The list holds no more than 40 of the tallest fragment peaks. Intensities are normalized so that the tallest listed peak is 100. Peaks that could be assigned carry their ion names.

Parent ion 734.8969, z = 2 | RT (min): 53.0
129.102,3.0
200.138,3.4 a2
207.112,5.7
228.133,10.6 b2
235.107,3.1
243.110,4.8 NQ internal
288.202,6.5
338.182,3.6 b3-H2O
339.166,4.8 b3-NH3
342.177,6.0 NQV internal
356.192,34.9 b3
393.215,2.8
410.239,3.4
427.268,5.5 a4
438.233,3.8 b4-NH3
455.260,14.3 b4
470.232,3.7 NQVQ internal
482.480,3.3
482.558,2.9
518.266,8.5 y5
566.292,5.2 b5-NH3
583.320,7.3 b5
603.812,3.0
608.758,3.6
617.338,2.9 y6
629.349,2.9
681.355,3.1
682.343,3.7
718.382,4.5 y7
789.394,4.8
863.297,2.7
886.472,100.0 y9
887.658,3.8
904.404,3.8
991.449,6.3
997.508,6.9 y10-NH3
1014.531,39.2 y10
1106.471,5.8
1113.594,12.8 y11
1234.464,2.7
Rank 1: LNQVQPATVGQASR
Match probability: 0.99
Molecular formula: C61H105N21O21 | Calculated monoisotopic mass: 1467.7794 Da | Precursor error: -0.1 ppm | Backbone bonds with an ion: 7 of 13 | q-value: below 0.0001 | From protein: tRNA uridine 5-carboxymethylaminomethyl modification enzyme MnmG (mnmG, C0CT10) | Residues: 591-604 | Taxon: [Clostridium] asparagiforme | Observed mass: 1467.779 Da | Order not shown by the fragments: L1-N2, P6-A7, G10-R14

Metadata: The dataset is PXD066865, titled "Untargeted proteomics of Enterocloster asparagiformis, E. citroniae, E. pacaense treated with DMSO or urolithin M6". The sample: material: cell lysate; treatment: vehicle (DMSO); time: 4 h. Protease for the digest: trypsin. MS/MS acquired on Orbitrap Fusion.